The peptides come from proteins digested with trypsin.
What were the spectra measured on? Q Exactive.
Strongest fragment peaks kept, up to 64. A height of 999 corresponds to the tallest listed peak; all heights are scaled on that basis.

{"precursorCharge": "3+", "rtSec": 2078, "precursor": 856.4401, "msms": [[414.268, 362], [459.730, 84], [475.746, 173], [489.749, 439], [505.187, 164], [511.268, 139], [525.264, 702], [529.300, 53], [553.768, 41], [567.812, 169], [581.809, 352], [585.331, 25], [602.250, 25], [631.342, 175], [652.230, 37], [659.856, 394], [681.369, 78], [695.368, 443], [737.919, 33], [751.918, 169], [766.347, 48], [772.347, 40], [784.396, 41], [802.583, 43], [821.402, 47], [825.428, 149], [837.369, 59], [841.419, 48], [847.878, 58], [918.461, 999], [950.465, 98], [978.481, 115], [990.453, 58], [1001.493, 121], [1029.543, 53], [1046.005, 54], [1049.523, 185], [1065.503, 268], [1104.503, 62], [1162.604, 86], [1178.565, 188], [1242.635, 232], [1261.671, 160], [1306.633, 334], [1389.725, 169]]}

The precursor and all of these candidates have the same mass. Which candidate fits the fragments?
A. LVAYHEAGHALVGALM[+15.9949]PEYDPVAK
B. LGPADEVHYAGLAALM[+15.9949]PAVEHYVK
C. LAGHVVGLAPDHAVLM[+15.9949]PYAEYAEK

Best fit: A
b and y ion matches: 23 for A, 0 for B and 1 for C.

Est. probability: 0.99
Matched peaks:
mz,ion
414.268,y4
459.730,y8++
489.749,b9++
525.264,b10++
529.300,y5
581.809,b11++
602.250,int PEYDP
631.342,b12++
659.856,b13++
695.368,b14++
751.918,b15++
784.396,b7
821.402,y7
825.428,b16++
841.419,b8
918.461,y8
978.481,b9
1001.493,y9-CH4SO
1049.523,b10
1065.503,y9
1162.604,b11
1178.565,y10
1242.635,y12-CH4SO
1261.671,b12
1306.633,y12
1389.725,b14